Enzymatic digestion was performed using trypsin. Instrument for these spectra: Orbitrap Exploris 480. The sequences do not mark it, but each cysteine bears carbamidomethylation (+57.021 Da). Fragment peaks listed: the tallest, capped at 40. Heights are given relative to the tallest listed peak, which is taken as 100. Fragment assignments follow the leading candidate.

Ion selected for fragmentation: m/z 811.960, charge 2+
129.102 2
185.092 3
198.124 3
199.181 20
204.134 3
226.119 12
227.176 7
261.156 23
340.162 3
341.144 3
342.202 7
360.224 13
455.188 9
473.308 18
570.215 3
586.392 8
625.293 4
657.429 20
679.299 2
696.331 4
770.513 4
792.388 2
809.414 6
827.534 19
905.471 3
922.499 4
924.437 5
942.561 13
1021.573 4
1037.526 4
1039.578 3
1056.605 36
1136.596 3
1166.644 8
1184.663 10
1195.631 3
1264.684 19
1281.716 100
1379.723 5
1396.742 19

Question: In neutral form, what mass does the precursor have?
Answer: It comes to 1621.905 Da, via (m/z − 1.00728) × 2.

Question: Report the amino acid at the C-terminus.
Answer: Residue: lysine (K).

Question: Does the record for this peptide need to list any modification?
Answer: No, none.

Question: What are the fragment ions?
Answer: 1281.716 (y13), 1056.605 (y11), 261.156 (y3), 657.429 (y7), 199.181 (a2), 1396.742 (y14), 827.534 (y9), 1264.684 (y13-NH3), 473.308 (y5), 942.561 (y10), 360.224 (y4), 226.119 (int(PQ)), 1184.663 (y12), 455.188 (int(DPQN)), 1166.644 (y12-H2O), 586.392 (y6), 342.202 (b3), 227.176 (b2), 1379.723 (y14-NH3), 625.293 (int(PQNDGI)), 1037.526 (b10), 770.513 (y8), 340.162 (int(PQN)), 204.134 (y2), 198.124 (int(PQ-CO)), 1039.578 (y11-NH3), 341.144 (int(DPQ)), 129.102 (y1-H2O)

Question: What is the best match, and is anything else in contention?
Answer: IIDPQNDGIAILVGGK (prob. 99%)

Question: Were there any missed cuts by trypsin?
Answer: The peptide contains none.